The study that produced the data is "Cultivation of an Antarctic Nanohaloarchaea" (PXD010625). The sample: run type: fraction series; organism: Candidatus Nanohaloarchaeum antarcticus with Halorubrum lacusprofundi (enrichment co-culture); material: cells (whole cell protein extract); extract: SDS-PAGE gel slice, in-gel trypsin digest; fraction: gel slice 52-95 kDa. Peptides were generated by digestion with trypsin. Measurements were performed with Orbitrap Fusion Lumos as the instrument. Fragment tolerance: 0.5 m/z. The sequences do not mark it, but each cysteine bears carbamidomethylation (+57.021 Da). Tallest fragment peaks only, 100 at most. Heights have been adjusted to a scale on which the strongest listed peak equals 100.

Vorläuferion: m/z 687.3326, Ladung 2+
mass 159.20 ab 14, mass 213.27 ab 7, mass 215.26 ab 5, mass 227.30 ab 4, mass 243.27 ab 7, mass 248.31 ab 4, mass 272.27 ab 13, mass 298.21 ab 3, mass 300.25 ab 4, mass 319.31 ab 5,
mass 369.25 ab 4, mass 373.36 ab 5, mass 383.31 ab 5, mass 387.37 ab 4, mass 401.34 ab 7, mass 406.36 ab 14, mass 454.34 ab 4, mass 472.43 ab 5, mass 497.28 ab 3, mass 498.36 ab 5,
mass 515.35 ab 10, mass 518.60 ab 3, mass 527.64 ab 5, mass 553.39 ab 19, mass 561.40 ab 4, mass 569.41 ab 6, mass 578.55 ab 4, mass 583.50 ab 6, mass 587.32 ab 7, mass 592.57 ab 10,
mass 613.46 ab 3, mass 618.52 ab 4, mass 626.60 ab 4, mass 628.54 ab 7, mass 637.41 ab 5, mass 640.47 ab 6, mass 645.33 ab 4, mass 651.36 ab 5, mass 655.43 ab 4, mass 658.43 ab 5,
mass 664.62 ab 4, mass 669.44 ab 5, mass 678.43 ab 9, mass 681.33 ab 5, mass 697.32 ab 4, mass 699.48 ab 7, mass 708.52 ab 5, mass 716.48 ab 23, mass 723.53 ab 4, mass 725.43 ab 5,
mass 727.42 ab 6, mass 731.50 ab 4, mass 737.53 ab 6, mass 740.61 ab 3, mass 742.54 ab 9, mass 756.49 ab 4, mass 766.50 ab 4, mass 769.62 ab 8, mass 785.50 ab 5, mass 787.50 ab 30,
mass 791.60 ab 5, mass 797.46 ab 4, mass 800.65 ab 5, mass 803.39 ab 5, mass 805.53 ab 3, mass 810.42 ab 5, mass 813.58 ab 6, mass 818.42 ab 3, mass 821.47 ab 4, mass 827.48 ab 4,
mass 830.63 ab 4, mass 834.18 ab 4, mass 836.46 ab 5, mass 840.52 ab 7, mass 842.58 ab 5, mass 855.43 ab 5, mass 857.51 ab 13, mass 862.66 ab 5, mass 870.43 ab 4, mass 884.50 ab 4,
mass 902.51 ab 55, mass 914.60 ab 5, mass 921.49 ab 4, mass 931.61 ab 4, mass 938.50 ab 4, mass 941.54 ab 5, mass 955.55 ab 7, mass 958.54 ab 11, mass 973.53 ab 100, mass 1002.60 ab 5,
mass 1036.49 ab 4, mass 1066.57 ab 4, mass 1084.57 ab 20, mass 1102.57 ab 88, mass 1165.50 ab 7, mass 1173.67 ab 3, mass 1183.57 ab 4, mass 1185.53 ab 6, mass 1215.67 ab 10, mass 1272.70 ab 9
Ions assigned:
159.20 b2
248.31 y2
272.27 b3
319.31 y3
373.36 a4
383.31 b4-H2O
401.34 b4
406.36 y4
454.34 b5-H2O
472.43 b5
553.39 y5
569.41 b6-H2O
587.32 b6
640.47 b7-H2O
658.43 b7
678.43 p-H2O(2+)
699.48 y6-NH3
716.48 y6
787.50 y7
803.39 b8-H2O
821.47 b8
884.50 y8-H2O
902.51 y8
955.55 y9-H2O
973.53 y9
1084.57 y10-H2O
1102.57 y10
1215.67 y11
1272.70 y12
Best match: TGLEADAYFSATK
Match probability: 0.99
Modifications: none; Monoisotopic mass: 1372.6511 Da; Mass error: -0.3 ppm; Matched intensity: 58%